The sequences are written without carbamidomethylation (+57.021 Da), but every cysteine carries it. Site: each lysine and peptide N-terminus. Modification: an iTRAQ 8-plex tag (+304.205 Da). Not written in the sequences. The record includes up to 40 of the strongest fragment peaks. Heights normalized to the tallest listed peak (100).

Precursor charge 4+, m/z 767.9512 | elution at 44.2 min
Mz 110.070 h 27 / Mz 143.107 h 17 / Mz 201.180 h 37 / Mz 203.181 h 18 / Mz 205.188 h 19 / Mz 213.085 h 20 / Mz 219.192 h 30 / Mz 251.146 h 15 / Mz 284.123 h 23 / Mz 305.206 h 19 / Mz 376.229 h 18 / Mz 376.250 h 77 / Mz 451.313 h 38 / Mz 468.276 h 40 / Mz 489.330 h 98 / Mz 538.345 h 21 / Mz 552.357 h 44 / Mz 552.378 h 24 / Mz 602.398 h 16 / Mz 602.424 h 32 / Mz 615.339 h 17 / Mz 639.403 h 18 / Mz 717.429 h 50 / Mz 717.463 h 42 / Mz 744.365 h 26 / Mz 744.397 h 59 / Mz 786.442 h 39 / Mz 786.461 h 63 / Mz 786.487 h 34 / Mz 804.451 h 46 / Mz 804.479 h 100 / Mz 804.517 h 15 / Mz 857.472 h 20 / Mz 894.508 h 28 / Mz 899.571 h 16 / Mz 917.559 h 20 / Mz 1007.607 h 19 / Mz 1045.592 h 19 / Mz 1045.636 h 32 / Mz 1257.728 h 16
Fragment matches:
  451.313 y1 +K
  552.357 y2 +T
  894.508 y5 +NEV
  1007.607 y6 +I
  1257.728 y8 +HL
  376.250 b1 +A
  489.330 b2 +L
  602.424 b3 +L
  804.479 b5 +DS
  917.559 b6 +L
  1045.636 b7 +Q
  786.461 b5-H2O
  213.085 internal-PD
  284.123 internal-PDA
  110.070 immonium H
Sequence: ALLDSLQLGPDALTVHLINEVTK (0.99)
Elemental formula: C124[13C]14H234N34[15N]2O41
Theoretical neutral mass: 3067.7743 Da
Mass error: +0.5 ppm
Matched intensity: 49%
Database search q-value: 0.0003
Species: Felis catus
Stretches of unproven order: D4-S5, L8-V15, H16-L17, N19-V21

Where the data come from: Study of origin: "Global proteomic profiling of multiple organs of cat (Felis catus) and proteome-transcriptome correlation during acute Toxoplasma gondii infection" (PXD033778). Taxonomy: Felis catus. The sample: time: 7 days post-infection. The protein sample was treated with trypsin for digestion. Source instrument: TripleTOF 5600.